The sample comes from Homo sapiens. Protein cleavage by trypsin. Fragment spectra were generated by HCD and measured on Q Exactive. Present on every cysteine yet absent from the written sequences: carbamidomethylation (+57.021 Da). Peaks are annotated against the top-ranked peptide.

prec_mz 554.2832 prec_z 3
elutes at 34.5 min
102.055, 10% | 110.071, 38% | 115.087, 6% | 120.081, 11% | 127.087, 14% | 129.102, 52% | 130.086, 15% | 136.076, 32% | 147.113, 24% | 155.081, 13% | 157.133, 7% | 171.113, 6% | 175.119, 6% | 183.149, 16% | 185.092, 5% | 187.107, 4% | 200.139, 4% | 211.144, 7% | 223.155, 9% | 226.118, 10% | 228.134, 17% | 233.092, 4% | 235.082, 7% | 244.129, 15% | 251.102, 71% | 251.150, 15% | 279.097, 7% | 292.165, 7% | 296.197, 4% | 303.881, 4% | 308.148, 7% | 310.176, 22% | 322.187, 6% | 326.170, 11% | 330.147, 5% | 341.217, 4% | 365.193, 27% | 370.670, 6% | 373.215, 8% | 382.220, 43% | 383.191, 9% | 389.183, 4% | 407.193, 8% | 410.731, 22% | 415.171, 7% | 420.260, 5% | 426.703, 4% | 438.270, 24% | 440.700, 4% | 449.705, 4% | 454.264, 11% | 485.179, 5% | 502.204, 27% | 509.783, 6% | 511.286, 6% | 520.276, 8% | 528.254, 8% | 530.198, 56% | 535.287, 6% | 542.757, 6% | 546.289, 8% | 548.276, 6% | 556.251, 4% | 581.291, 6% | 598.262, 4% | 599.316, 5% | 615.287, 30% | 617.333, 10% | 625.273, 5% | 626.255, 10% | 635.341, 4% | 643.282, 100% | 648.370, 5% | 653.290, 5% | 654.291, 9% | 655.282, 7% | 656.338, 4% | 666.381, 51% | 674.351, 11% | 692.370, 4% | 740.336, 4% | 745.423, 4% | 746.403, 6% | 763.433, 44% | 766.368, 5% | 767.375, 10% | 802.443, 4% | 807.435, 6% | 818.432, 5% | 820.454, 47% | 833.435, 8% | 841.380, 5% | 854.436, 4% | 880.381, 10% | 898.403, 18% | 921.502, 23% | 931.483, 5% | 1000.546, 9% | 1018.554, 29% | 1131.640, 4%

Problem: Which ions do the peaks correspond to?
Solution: [(147.113, "y1"), (310.176, "y2"), (438.270, "y3"), (666.381, "y5"), (763.433, "y6"), (382.220, "y6^2+"), (820.454, "y7"), (410.731, "y7^2+"), (921.502, "y8"), (1018.554, "y9"), (509.783, "y9^2+"), (1131.640, "y10"), (279.097, "b2"), (530.198, "b4"), (643.282, "b5"), (740.336, "b6"), (370.670, "b6^2+"), (841.380, "b7"), (898.403, "b8"), (449.705, "b8^2+"), (129.102, "y1-18"), (130.086, "y1-17"), (292.165, "y2-18"), (420.260, "y3-18"), (535.287, "y4-18"), (648.370, "y5-18"), (745.423, "y6-18"), (746.403, "y6-17"), (373.215, "y6-18^2+"), (802.443, "y7-18"), (1000.546, "y9-18"), (625.273, "b5-18"), (626.255, "b5-17"), (440.700, "b8-18^2+"), (251.102, "a2"), (502.204, "a4"), (615.287, "a5"), (548.276, "p-18^3+"), (127.087, "int(GP-28)"), (155.081, "int(GP)"), (183.149, "int(LP-28)"), (211.144, "int(LP)"), (223.155, "int(HL-28)"), (244.129, "int(DK)"), (251.150, "int(HL)"), (326.170, "int(PLD)"), (365.193, "int(NHL)"), (383.191, "int(GPLD)"), (407.193, "int(DKY)"), (415.171, "int(YNH)"), (454.264, "int(PLDK)"), (520.276, "int(LDKY)"), (528.254, "int(YNHL)"), (581.291, "int(PTGPLD)"), (110.071, "H immonium"), (136.076, "Y immonium")]

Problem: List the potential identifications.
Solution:
- DYNHLPTGPLDKYK | 0.99

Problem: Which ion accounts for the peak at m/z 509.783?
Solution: The peak at m/z 509.783 belongs to y9^2+, i.e. the last 9 residues (PTGPLDKYK), charge 2+.

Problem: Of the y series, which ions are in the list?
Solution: y1, y2, y3, y5, y6, y7, y8, y9 and y10.